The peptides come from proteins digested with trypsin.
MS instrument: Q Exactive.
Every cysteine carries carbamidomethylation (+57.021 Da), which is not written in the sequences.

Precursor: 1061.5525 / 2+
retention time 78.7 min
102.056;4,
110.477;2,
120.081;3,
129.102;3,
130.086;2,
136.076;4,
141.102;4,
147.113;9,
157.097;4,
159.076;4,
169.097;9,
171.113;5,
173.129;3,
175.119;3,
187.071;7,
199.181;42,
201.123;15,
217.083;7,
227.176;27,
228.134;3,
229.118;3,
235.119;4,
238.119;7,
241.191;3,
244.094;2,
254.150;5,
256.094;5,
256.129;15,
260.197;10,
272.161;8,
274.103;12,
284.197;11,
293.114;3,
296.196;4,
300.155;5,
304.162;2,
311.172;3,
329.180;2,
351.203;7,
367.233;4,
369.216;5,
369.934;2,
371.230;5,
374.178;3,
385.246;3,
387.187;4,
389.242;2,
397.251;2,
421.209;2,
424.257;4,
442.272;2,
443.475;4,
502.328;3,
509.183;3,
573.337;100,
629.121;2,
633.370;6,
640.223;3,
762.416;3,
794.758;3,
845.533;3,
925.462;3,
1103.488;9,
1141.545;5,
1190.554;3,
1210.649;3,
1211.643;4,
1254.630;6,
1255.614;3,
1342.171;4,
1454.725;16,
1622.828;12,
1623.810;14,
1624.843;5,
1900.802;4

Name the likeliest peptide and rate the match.
  ILGESPASLLSEYEMLEIK: very high, 99%

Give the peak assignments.
- imm E, 102.056
- y1-H2O, 129.102
- y1-NH3, 130.086
- imm Y, 136.076
- y1, 147.113
- a2, 199.181
- b2, 227.176
- int SPA-H2O, 238.119
- int ASL-H2O, 254.150
- int GES-H2O, 256.094
- int SPA, 256.129
- y2, 260.197
- int ASL, 272.161
- int GES, 274.103
- b3, 284.197
- int LGE, 300.155
- int PASL, 369.216
- y3-H2O, 371.230
- int ASLL, 385.246
- int LGES, 387.187
- y3, 389.242
- y4, 502.328
- y5, 633.370
- y6, 762.416
- y7, 925.462
- y9, 1141.545
- y10, 1254.630
- y12, 1454.725
- y14, 1622.828

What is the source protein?
Chemotaxis protein CheA (cheA, A0A0B7GWL2, Treponema phagedenis), residues 161 to 179.

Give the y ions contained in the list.
y1, y2, y3, y4, y5, y6, y7, y9, y10, y12 and y14.

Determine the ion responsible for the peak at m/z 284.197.
Peak m/z 284.197 -> b3: the first 3 residues (ILG), charge 1+.